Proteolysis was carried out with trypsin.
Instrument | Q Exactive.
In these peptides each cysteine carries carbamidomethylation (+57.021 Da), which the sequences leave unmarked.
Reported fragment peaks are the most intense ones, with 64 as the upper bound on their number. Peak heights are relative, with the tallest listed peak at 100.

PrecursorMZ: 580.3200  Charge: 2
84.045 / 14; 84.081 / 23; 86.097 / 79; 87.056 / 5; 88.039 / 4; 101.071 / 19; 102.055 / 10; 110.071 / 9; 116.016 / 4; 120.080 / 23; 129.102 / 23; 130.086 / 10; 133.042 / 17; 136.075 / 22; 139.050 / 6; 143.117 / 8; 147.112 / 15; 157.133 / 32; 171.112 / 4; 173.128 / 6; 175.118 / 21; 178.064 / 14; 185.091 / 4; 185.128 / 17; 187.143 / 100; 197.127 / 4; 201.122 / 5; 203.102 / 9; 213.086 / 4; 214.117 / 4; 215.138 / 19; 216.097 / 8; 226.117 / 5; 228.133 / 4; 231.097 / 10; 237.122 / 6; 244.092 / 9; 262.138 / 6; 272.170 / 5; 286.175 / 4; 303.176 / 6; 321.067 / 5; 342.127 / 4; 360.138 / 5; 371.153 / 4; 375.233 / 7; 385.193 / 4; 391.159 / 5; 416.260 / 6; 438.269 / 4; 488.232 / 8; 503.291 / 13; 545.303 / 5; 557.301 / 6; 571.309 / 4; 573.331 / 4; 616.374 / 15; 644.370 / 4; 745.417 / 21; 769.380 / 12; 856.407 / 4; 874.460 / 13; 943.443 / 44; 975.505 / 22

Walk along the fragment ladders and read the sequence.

The precursor ion (m/z 580.3200, charge 2+) has a neutral mass of 1158.625 Da.

The y series is read from the C-terminus and starts from water plus a proton (19.018):
y1 175.118: +156.100 = R
y3 375.233: +200.115 = maybe L/I + S, or T + V; order not shown
y4 503.291: +128.058 = Q
y5 616.374: +113.083 = L/I
y6 745.417: +129.043 = E
y7 874.460: +129.043 = E
y8 975.505: +101.045 = T
Delta mass, final y ion to intact peptide (MH+): 184.13 = maybe A + L/I; order not shown

b ions, from the N-terminus, starting at a proton (1.007):
b2 185.128: +184.121 = maybe A + L/I; order not shown
b3 286.175: +101.047 = T

From these steps alone: [184.121]TEELQ[200.115]R. Read L as L or I.

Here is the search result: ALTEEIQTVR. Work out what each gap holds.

184.121 Da is AL, whose residues add up to 184.121.
200.115 Da is TV, whose residues add up to 200.116.
The whole peptide comes to 1158.624 Da, against 1158.625 measured.

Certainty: 0.99
Fragment annotation:
  86.097 imm(L/I)
  157.133 a(2)
  975.505 y(8)
  175.118 y(1)
  745.417 y(6)
  101.071 imm(Q)
  185.128 b(2)
  616.374 y(5)
  84.045 imm(E-H2O)
  503.291 y(4)
  874.460 y(7)
  102.055 imm(E)
  375.233 y(3)
  360.138 internal TEE
  571.309 precursor-H2O++
  286.175 b(3)
  342.127 internal TEE-H2O